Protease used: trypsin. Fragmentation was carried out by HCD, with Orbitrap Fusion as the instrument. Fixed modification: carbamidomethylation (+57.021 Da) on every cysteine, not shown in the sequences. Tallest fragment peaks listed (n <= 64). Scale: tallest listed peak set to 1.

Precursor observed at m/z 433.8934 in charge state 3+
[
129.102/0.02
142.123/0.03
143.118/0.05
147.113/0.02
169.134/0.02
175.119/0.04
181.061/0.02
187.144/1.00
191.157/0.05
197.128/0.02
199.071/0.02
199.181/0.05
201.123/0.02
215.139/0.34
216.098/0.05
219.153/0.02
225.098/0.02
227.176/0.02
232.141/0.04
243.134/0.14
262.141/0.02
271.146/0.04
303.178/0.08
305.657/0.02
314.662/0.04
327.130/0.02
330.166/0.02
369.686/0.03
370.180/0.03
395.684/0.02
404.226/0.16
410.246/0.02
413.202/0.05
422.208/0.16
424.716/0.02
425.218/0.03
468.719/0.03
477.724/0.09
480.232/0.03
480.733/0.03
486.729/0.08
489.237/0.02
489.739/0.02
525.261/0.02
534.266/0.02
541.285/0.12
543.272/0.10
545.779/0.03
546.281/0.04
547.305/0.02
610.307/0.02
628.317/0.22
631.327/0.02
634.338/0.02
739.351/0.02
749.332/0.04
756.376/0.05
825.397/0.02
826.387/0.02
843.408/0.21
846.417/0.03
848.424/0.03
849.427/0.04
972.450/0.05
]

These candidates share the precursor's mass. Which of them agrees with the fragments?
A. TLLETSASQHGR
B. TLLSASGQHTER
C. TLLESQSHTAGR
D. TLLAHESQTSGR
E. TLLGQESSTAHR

Chosen: C (TLLESQSHTAGR). Totals of matched b and y ions: 8 for A, 5 for B, 15 for C, 6 for D and 5 for E.

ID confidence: confident
Peak identities: 175.119 (y1+ +R), 232.141 (y2+ +G), 303.178 (y3+ +A), 404.226 (y4+ +T), 541.285 (y5+ +H), 271.146 (y5++), 628.317 (y6+ +S), 314.662 (y6++), 756.376 (y7+ +Q), 843.408 (y8+ +S), 422.208 (y8++), 972.450 (y9+ +E), 486.729 (y9++), 543.272 (y10++ +L), 215.139 (b2+ +TL), 262.141 (y5-H2O++), 610.307 (y6-H2O+), 305.657 (y6-H2O++), 739.351 (y7-NH3+), 369.686 (y7-H2O++), 370.180 (y7-NH3++), 825.397 (y8-H2O+), 826.387 (y8-NH3+), 413.202 (y8-H2O++), 477.724 (y9-H2O++), 534.266 (y10-H2O++), 197.128 (b2-H2O+), 187.144 (a2+), 199.181 (internal-LL-CO), 216.098 (internal-SQ), 225.098 (internal-SH), 227.176 (internal-LL), 243.134 (internal-LE), 330.166 (internal-LES)